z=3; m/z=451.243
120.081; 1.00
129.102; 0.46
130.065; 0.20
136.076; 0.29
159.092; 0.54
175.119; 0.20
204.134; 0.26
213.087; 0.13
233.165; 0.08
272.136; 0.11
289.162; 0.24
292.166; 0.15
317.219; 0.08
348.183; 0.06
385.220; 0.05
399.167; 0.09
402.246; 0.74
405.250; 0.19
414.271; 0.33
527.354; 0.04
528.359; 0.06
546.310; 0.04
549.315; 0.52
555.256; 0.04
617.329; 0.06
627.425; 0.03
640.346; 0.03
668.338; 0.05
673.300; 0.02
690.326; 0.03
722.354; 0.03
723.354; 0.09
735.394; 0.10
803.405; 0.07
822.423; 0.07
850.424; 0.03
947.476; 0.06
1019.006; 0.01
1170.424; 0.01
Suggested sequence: YKIPDWFLNR
Confidence in the match: very strong, 98%
Other candidates: n/a
Chemical formula: C66H94N16O15 | Monoisotopic mass: 1350.7085 Da | Explained intensity: 69% | Cleavages seen: 8 of 9 | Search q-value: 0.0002 | Precursor neutral mass: 1350.707 Da | Termini: one end was not made by the enzyme | Order not shown by the fragments: Y1-K2
Marked peaks: 120.081 is Imm-F; 136.076 is Imm-Y; 159.092 is Imm-W; 175.119 is y1; 213.087 is internal PD; 272.136 is y2-NH3; 289.162 is y2; 292.166 is b2; 385.220 is y3-NH3; 399.167 is internal PDW; 402.246 is y3; 405.250 is b3; 549.315 is y4; 617.329 is b5; 735.394 is y5; 803.405 is b6; 850.424 is y6; 947.476 is y7

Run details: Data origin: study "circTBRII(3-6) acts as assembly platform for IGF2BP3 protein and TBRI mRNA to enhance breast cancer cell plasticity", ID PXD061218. Sample organism: Homo sapiens. Recorded for this sample: strain: MDA-MB-231; material: cell lysate; extract: RNA pull-down with biotinylated antisense probe, on-bead tryptic digest. The protease used was trypsin. MS/MS on Orbitrap Exploris 480, fragmentation by HCD.